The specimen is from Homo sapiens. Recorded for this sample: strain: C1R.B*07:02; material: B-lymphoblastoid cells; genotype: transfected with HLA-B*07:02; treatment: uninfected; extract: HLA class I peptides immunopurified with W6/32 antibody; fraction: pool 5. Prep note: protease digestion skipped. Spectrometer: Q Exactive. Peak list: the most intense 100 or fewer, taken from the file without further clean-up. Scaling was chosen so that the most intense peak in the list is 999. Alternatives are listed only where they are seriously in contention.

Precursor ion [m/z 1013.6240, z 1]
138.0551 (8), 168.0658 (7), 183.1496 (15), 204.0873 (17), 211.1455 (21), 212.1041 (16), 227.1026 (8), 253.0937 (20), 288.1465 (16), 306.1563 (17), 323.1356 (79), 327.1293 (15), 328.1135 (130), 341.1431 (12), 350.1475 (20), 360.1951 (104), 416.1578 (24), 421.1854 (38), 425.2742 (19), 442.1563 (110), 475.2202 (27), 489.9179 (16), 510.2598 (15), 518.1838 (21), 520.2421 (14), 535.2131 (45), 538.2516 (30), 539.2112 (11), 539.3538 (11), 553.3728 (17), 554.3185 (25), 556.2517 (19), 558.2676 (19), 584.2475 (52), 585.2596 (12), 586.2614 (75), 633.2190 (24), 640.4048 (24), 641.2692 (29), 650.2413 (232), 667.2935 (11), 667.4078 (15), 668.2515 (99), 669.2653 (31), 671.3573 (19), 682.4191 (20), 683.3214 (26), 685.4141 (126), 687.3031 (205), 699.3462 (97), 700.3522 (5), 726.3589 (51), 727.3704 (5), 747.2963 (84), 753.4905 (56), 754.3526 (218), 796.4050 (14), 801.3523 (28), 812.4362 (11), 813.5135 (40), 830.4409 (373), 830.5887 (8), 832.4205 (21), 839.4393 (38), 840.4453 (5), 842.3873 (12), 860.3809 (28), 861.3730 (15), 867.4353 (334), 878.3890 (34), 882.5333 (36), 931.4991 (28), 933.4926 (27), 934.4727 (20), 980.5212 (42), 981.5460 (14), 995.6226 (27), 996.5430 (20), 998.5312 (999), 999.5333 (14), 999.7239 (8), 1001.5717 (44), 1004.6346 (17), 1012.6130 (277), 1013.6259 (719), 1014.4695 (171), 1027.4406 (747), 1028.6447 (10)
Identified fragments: 685.4141 (y6); 813.5135 (y7); 539.3538 (b5); 640.4048 (b6); 753.4905 (b7); 882.5333 (b8); 667.4078 (y6-H2O); 995.6226 (parent-H2O); 1013.6259 (parent)
Candidate peptides:
  TVKPLTLEL: 90%
Precursor error: -0.1 ppm
Bond coverage: 6 of 8
Source protein: Proteasome subunit beta type-10 (PSMB10, P40306)
Protein's organism: Homo sapiens
Neutral mass: 1012.617 Da